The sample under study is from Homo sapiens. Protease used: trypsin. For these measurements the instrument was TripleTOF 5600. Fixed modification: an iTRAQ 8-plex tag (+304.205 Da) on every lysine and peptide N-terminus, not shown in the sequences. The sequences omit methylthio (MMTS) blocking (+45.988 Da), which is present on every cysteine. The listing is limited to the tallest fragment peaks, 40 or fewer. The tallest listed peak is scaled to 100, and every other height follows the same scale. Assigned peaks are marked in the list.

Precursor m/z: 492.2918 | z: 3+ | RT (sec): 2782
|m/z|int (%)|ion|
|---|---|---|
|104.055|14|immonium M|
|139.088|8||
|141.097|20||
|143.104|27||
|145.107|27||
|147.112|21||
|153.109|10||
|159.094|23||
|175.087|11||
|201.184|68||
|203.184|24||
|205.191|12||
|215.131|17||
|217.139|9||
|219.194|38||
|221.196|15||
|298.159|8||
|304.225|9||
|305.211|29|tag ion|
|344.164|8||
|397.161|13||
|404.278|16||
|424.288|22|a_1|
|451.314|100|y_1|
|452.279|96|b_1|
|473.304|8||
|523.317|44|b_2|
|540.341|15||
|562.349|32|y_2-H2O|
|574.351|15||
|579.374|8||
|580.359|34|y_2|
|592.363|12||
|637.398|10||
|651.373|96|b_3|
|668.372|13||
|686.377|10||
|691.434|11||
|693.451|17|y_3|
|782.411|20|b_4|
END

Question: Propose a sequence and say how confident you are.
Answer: FAQMLEK
Match confidence: very strong

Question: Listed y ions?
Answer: y1, y2 and y3.

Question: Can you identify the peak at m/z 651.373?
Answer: The peak at m/z 651.373 comes from b_3, that is, the first 3 residues (FAQ), charge 1+.

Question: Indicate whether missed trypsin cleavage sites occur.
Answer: No, none.

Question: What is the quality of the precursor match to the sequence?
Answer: The calculated m/z comes out at 492.2898, for an error of +4.1 ppm.